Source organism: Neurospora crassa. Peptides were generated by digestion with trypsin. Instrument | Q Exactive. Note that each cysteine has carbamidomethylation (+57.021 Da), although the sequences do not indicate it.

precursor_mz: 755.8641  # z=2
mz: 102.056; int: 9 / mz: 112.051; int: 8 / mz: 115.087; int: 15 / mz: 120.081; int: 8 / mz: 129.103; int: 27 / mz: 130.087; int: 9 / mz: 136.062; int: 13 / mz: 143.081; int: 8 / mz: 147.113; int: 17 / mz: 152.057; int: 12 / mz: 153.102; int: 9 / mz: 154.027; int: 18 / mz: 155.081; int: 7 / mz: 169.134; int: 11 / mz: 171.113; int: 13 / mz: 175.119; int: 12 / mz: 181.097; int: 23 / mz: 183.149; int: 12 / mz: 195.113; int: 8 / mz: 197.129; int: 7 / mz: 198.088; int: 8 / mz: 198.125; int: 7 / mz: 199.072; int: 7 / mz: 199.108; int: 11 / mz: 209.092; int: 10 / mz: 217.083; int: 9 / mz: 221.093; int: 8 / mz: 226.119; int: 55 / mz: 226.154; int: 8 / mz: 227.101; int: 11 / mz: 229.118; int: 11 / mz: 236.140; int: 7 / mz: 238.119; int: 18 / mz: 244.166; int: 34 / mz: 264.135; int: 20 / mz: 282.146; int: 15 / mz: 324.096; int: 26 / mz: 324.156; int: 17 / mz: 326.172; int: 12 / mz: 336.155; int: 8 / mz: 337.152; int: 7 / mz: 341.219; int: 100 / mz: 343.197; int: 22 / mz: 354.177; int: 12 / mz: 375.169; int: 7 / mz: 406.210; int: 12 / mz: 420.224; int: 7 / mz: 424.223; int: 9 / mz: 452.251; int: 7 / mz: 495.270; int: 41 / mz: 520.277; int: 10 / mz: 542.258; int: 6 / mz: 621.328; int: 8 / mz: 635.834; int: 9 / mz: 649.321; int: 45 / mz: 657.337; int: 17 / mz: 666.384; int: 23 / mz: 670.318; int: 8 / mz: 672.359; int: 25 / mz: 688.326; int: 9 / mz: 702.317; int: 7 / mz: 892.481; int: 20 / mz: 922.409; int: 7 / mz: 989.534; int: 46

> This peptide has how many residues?
14 residues in total.

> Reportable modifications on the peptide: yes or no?
Yes - phosphorylation on T3.

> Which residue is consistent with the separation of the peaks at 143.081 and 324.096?
A difference of 181.015 is observed; it matches threonine (T) with phosphorylation, residue mass 181.014.

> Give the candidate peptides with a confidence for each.
AAT[Phospho]PTPPEPVEPPK
Probability correct: 98%

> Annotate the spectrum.
- y(1), 147.113
- y(2), 244.166
- y(3), 341.219
- y(6), 666.384
- y(8), 892.481
- y(9), 989.534
- y(9)++, 495.270
- b(2), 143.081
- b(3), 324.096
- y(1)-H2O, 129.103
- y(1)-NH3, 130.087
- y(2)-H2O, 226.154
- y(4)-H2O, 452.251
- y(12)-H3PO4++, 635.834
- b(3)-H3PO4, 226.119
- b(5)-H3PO4, 424.223
- a(2), 115.087
- internal PV-CO, 169.134
- internal PT-CO, 171.113
- internal PT-H2O, 181.097
- internal PP, 195.113
- internal PV, 197.129
- internal PT, 199.108
- internal PE-H2O, 209.092
- internal PE, 227.101
- internal VE, 229.118
- internal PPE, 324.156
- internal EPV, 326.172
- internal PPEPV, 520.277
- internal PPEPVE, 649.321
- Imm-E, 102.056

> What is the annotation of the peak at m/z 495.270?
The identity of the m/z 495.270 peak is y(9)++: the last 9 residues (PPEPVEPPK), charge 2+.

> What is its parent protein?
Uncharacterized protein (NCU02898, Q7SHK6), residues 1178 to 1191.

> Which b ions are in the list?
b2 and b3.